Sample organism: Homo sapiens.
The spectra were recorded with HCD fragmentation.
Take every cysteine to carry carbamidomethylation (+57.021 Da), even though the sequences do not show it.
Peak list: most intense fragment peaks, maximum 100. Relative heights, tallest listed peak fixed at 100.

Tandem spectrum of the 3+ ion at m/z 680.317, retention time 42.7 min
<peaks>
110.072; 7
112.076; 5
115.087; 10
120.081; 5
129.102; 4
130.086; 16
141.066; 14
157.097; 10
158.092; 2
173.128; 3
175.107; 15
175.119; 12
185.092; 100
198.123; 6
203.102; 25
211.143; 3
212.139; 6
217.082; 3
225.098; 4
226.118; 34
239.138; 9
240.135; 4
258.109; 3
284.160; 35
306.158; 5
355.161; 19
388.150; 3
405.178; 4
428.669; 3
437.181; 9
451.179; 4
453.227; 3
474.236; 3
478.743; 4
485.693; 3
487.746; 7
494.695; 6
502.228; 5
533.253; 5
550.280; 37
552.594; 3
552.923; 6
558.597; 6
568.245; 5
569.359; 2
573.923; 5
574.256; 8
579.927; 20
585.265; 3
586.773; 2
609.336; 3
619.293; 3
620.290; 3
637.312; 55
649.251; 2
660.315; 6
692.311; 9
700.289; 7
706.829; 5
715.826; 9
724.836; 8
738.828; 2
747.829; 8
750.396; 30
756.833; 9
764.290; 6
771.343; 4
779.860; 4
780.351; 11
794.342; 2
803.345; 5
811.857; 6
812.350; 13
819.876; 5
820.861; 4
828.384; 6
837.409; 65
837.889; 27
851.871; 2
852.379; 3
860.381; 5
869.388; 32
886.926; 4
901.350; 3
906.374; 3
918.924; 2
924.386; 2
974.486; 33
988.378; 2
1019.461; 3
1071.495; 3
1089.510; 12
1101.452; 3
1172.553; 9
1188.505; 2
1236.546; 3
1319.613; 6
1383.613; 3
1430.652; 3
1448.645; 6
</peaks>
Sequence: TTVPQEFM[Oxidation]DHSISPFMR (0.99)
Modifications: oxidation on M8
Calculated mass: 2037.9288 Da
Backbone bonds with an ion: 14 of 16
Protein match: Sulfotransferase 1A1 (SULT1A1, P50225)
Residues: 241-257
Organism: Homo sapiens
Neutral mass: 2037.929 Da
Order not shown by the fragments: H10-S11
Fragment annotation: b2-H2O = 185.09; y5 = 637.31; y4 = 550.28; b3-H2O = 284.16; PQ internal = 226.12; y8 = 974.49; y14++ = 869.39; y6 = 750.40; b2 = 203.10; y14+++ = 579.93; PQE internal = 355.16; a2 = 175.11; y13-NH3++ = 812.35; y9 = 1089.51; y1 = 175.12; y10-CH4SO = 1172.55; y11++ = 692.31; y12++ = 756.83; y12-H2O++ = 747.83; y12-CH4SO++ = 724.84; immonium H = 110.07; y8++ = 487.75; y11-CH4SO = 1319.61; y11-CH4SO++ = 660.32; PQEFM[Oxidation]D internal = 764.29; y13-H2O++ = 811.86; PQ-CO internal = 198.12; y14-H2O++ = 860.38; PQEF internal = 502.23; y4-NH3 = 533.25; immonium F = 120.08; y2 = 306.16; QEF internal = 405.18; y13++ = 820.86; y8-H2O++ = 478.74; HS internal = 225.10; y15-CH4SO++ = 886.93; y5-NH3 = 620.29; y10 = 1236.55; y9-H2O = 1071.50; y11 = 1383.61; y3 = 453.23; QE internal = 258.11; y1-NH3 = 158.09; y15++ = 918.92